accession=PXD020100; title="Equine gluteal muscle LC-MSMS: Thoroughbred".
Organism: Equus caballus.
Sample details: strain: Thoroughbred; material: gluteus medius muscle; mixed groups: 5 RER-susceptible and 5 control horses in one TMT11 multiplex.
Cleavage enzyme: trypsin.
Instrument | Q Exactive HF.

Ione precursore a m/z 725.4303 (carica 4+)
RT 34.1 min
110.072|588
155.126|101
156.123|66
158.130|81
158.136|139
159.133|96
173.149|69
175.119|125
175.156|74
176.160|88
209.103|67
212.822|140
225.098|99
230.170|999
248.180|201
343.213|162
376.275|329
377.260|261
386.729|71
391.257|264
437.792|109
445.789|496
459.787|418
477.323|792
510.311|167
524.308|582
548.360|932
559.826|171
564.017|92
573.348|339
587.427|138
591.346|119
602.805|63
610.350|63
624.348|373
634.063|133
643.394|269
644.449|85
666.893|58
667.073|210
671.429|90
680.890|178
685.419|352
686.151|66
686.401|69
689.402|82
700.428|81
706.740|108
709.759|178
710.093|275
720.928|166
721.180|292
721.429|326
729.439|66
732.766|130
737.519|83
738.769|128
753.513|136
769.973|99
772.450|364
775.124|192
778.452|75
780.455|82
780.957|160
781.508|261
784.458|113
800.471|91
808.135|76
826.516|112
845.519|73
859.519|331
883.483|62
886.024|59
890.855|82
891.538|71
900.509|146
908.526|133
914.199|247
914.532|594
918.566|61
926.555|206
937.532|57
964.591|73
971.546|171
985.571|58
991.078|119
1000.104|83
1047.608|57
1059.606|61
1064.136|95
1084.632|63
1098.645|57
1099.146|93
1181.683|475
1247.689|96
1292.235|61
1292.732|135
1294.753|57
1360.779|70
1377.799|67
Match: (+229.16)-K(+229.16)GHHEAELK(+229.16)PLAQSHATK(+229.16) (0.99)
Molecular formula: C118[13C]16H220N32[15N]4O34 | Precursor mass error: -3.1 ppm | Intensity explained: 70% | Backbone bonds with an ion: 17 of 17 | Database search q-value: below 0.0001 | Protein: Myoglobin (MB, P68082) | Residues: 80-97 | Stretches of unproven order: none
Labelled peaks: 110.072 is immonium H, 209.103 is internal-HA, 225.098 is internal-SH, 230.170 is intact tag, 343.213 is y4²⁺, 376.275 is y1, 386.729 is y5²⁺, 391.257 is b3²⁺, 459.787 is b4²⁺, 477.323 is y2, 524.308 is b5²⁺, 548.360 is y3, 559.826 is b6²⁺, 573.348 is b9³⁺, 587.427 is b1, 591.346 is y9²⁺, 624.348 is b7²⁺, 643.394 is b11³⁺, 644.449 is b2, 667.073 is b12³⁺, 671.429 is internal-AELK(+229.16), 680.890 is b8²⁺, 685.419 is y4, 706.740 is y15³⁺, 709.759 is b13³⁺, 710.093 is b13³⁺ iso1, 720.928 is precursor-H2O⁴⁺, 721.180 is precursor-NH3⁴⁺, 721.429 is precursor-NH3⁴⁺ iso1, 738.769 is b14³⁺, 753.513 is a3, 769.973 is y10²⁺, 772.450 is y5, 781.508 is b3, 784.458 is b15³⁺, 808.135 is b16³⁺, 826.516 is y11²⁺, 859.519 is b9²⁺, 883.483 is y6-NH3, 900.509 is y6, 918.566 is b4, 926.555 is y13²⁺, 964.591 is b11²⁺, 971.546 is y7, 991.078 is y14²⁺, 1000.104 is b12²⁺, 1047.608 is b5, 1059.606 is y15²⁺, 1064.136 is b13²⁺, 1084.632 is y8, 1098.645 is b14-H2O²⁺, 1099.146 is b14-NH3²⁺, 1181.683 is y9, 1247.689 is b7, 1360.779 is b8